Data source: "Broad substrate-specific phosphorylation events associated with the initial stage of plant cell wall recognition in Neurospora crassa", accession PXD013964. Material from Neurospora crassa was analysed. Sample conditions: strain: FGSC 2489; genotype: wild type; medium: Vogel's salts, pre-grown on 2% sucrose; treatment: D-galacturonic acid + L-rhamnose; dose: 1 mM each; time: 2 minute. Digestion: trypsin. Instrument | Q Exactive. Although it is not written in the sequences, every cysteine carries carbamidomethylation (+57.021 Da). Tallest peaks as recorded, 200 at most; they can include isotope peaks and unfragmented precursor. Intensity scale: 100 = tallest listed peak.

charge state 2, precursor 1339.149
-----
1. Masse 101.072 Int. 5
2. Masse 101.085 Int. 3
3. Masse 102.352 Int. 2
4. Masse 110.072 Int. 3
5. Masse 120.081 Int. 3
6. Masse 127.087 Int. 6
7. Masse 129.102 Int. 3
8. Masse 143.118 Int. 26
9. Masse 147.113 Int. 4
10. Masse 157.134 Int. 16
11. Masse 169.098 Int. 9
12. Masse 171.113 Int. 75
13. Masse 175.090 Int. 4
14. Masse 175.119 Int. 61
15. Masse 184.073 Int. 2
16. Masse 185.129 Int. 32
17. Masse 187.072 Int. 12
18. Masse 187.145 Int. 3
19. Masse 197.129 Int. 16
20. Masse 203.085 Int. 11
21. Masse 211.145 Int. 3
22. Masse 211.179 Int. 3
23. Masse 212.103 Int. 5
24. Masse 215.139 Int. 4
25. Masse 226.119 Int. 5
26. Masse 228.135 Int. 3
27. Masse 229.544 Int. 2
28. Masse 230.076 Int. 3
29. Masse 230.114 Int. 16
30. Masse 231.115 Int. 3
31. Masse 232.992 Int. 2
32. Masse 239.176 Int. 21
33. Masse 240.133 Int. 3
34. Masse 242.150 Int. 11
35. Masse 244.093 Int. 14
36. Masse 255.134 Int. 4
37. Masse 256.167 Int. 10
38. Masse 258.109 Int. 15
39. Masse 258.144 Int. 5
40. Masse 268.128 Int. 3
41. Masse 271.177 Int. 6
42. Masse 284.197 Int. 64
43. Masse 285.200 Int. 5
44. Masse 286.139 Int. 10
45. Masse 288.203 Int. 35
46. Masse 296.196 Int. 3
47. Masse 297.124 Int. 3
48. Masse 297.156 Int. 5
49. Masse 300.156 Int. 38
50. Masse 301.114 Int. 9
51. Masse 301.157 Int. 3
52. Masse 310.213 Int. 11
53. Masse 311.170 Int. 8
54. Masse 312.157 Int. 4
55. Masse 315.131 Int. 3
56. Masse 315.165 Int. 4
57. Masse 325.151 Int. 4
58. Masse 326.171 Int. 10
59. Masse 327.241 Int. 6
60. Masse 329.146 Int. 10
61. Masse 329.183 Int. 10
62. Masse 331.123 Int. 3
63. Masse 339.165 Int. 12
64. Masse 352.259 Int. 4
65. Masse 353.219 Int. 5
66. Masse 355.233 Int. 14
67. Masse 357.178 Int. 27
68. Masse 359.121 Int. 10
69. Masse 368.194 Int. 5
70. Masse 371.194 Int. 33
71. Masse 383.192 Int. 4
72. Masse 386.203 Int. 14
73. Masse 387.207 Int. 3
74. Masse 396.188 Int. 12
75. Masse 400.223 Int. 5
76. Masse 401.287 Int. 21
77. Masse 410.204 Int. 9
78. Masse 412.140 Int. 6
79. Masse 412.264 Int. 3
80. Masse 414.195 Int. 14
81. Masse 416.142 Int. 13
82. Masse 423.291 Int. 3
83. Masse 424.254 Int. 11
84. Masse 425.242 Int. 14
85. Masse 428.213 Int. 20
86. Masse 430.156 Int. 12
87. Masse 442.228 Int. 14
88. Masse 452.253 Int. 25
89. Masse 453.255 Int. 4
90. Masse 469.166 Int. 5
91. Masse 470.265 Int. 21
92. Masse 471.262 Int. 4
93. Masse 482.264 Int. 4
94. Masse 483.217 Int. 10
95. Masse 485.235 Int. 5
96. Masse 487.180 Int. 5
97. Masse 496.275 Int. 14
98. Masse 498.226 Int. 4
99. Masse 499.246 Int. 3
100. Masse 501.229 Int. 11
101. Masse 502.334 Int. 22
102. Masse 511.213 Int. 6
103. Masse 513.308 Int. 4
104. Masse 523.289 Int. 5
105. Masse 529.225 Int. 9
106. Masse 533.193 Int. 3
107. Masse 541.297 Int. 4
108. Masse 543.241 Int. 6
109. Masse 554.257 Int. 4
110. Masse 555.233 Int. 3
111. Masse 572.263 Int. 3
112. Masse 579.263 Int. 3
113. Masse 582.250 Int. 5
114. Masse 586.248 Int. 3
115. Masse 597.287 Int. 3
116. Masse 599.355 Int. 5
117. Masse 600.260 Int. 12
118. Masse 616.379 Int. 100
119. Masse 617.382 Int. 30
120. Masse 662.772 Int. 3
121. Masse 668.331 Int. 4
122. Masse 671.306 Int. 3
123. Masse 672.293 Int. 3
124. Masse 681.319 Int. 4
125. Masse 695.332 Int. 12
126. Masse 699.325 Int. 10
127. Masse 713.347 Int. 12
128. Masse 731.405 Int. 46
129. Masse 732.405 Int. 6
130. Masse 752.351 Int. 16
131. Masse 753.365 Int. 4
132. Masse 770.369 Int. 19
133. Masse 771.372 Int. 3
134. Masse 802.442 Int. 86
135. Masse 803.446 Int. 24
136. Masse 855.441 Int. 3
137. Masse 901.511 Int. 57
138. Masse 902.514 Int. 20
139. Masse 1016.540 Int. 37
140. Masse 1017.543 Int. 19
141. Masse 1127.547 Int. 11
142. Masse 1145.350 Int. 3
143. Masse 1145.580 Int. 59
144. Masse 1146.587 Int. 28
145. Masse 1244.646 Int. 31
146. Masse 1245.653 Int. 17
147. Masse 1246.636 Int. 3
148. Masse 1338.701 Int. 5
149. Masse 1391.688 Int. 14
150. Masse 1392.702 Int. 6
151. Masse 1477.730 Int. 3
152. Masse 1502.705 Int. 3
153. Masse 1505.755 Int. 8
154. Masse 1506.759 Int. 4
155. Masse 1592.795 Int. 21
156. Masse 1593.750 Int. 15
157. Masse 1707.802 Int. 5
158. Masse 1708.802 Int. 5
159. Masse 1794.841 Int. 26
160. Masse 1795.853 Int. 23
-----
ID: VALADAGDGISDSNFVEDVADNTILR [very strong]
Chemical formula: C113H181N31O44
Bond coverage: 21 of 25
Precursor neutral mass: 2676.283 Da
Residues the ladder does not order: V1-A2, G7-D8, S11-D12, N14-F15
Assigned peaks:
120.081 F immonium
143.118 a2+
157.134 int AL-CO
171.113 b2+
175.119 y1+
185.129 int AL
187.072 int AD
187.145 int TI-CO
197.129 int TI-H2O
215.139 int TI
230.076 int DN
240.133 int GIS-H2O
244.093 int DAG
256.167 int ALA
258.109 int ADA
258.144 int GIS
271.177 y2-NH3+
284.197 b3+
285.200 b3+ isotope
286.139 int DGI
288.203 y2+
300.156 int LAD
301.114 int ADN
301.157 int LAD isotope
311.170 int NTI-H2O
315.131 int ADAG
327.241 a4+
329.183 int NTI
331.123 int DNT
355.233 b4+
359.121 int DAGD
371.194 int ALAD
401.287 y3+
452.253 b5-H2O+
453.255 b5-H2O+ isotope
470.265 b5+
502.334 y4+
523.289 b6-H2O+
541.297 b6+
599.355 y5-NH3+
616.379 y5+
617.382 y5+ isotope
695.332 b8-H2O+
713.347 b8+
731.405 y6+
732.405 y6+ isotope
752.351 b9-H2O+
770.369 b9+
771.372 b9+ isotope
802.442 y7+
803.446 y7+ isotope
901.511 y8+
902.514 y8+ isotope
1016.540 y9+
1017.543 y9+ isotope
1145.580 y10+
1146.587 y10+ isotope
1244.646 y11+
1245.653 y11+ isotope
1505.755 y13+
1506.759 y13+ isotope
1592.795 y14+
1794.841 y16+
1795.853 y16+ isotope